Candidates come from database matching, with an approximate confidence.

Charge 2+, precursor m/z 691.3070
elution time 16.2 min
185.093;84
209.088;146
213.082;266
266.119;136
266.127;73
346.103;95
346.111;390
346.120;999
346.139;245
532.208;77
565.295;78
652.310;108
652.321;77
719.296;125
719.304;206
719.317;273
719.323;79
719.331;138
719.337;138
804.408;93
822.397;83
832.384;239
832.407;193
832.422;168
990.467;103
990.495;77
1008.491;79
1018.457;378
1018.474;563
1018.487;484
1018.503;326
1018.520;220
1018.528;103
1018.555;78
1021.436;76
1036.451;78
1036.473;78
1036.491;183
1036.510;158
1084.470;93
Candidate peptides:
#1 EPASSGAHIWPDD	0.90
Modified residues: none
Elemental formula: C60H84N16O22
Precursor mass error: +3.5 ppm
Matched intensity: 36%
Bonds covered: 3 of 12
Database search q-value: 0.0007
Species: Homo sapiens
Measured neutral mass: 1380.599 Da
Order not fixed by the main ion series: E1-A3, S4-I9, P11-D13
Peak labels: b2-H2O (209.088), int GAH (266.127), y3 (346.120), y4 (532.208), b8-H2O (719.317), b9-H2O (832.384), a10 (1008.491), b10-H2O (1018.474), b10 (1036.491), y10 (1084.470)

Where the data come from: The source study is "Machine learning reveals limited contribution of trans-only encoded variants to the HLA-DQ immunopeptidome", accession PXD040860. Sample organism: Homo sapiens. Sample details: run type: fraction series; strain: IHW09031; material: HLA-homozygous B lymphoblastoid cells; medium: RPMI with 15% fetal bovine serum and sodium pyruvate; extract: HLA-DQ-bound peptides (SPVL3 antibody affinity eluate); fraction: RP-HPLC fraction 19. Digestion enzyme: none used. Measured on TripleTOF 5600.